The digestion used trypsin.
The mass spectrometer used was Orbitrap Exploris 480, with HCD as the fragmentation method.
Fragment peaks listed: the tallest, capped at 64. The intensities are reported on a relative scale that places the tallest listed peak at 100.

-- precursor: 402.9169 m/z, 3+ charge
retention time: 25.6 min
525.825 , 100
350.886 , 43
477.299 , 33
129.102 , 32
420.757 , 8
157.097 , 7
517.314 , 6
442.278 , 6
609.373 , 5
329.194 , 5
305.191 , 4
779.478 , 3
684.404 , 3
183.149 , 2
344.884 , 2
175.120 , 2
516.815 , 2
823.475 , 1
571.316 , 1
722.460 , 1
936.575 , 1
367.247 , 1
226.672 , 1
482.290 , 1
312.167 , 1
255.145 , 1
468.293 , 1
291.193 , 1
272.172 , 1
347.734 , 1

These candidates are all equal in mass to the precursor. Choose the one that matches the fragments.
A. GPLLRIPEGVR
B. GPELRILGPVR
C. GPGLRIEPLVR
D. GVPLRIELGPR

D, GVPLRIELGPR.

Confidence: 99%
Fragment ions: 525.825 is y9++, 350.886 is y9+++, 477.299 is y8++, 129.102 is a2+, 420.757 is y7++, 157.097 is b2+, 517.314 is y9-NH3++, 442.278 is y4+, 609.373 is PLRIE internal, 329.194 is y3+, 684.404 is y6+, 175.120 is y1+, 516.815 is b10++, 823.475 is y7-NH3+, 571.316 is y5+, 722.460 is PLRIEL internal, 367.247 is PLR internal, 312.167 is y3-NH3+, 255.145 is y2-NH3+, 272.172 is y2+